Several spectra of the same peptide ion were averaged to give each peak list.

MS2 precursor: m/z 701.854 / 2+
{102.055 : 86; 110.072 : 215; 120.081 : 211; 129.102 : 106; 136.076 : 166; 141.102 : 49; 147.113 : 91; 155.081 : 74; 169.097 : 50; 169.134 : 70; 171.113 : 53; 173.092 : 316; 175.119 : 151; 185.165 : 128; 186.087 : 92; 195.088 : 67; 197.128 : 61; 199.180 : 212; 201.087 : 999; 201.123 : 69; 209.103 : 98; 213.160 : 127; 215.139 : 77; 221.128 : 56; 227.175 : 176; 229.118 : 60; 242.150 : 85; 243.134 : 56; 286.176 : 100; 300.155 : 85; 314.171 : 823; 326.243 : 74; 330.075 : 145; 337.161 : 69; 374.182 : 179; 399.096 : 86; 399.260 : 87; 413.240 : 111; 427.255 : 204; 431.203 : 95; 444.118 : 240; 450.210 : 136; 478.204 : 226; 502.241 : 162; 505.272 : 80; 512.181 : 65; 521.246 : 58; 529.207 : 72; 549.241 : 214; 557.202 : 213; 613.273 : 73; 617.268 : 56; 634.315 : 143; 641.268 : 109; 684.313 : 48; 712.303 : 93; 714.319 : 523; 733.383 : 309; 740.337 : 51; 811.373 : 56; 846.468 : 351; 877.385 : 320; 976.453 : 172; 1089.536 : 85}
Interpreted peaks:
immonium E	102.06
immonium H	110.07
immonium F	120.08
immonium Y	136.08
a2	173.09
internal IV-CO	185.17
internal GH	195.09
internal II-CO	199.18
b2	201.09
internal HA	209.10
internal IV	213.16
internal EI-CO	215.14
internal II	227.18
internal EI	243.13
a3	286.18
b3	314.17
internal IIV	326.24
internal AGHA	337.16
y3	374.18
a4	399.26
b4	427.26
y4	431.20
internal PDAGH	478.20
y5	502.24
internal PDAGHA	549.24
y6	617.27
y7	714.32
y8	877.39
y9	976.45
y10	1089.54
Candidate sequences:
1) AEIIVYPDAGHAF (0.99)
Modifications: none; Formula: C66H95N15O19; Theoretical neutral mass: 1401.6929 Da; Explained intensity: 64%; Protein match: Putative carboxymethylenebutenolidase (ysgA, P56262); Position in protein: 226-238

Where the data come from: Taxonomy: Escherichia coli. These are HCD spectra.